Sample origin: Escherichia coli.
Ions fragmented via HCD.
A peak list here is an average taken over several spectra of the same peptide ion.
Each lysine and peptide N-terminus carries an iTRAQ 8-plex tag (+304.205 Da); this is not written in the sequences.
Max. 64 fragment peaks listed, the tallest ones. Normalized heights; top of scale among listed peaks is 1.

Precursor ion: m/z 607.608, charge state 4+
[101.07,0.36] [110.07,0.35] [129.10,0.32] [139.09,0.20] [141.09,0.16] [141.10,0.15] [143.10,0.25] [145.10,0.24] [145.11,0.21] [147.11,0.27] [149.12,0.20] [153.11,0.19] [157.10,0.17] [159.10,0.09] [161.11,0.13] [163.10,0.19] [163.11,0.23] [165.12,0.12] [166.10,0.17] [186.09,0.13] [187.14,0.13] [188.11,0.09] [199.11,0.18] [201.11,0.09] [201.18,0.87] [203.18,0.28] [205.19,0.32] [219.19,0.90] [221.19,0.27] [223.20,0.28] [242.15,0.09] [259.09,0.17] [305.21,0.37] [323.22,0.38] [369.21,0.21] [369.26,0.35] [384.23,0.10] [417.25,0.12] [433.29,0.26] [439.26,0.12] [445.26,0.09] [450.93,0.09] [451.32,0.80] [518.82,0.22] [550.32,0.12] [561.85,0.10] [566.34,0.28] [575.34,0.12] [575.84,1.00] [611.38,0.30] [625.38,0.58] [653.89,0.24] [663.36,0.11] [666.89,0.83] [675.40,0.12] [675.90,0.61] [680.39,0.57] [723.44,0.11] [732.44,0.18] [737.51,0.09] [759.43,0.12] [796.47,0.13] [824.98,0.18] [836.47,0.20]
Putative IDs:
* KQGNNVTLQGVNDK, 99%
PTMs: only the fixed ones | Formula: C83[13C]21H179N30[15N]3O32 | Share of listed intensity explained: 43% | Backbone bonds with an ion: 12 of 13 | Species: Escherichia coli | Stretches of unproven order: G3-N4
Peak annotations:
451.32,y1 +K
566.34,y2 +D
680.39,y3 +N
836.47,y5 +GV
737.51,b1 +K
369.26,b1^2
433.29,b2^2 +Q
518.82,b4^2 +GN
575.84,b5^2 +N
625.38,b6^2 +V
675.90,b7^2 +T
732.44,b8^2 +L
796.47,b9^2 +Q
824.98,b10^2 +G
663.36,y3-NH3
666.89,b7-H2O^2
723.44,b8-H2O^2
101.07,Q immonium
305.21,cleaved tag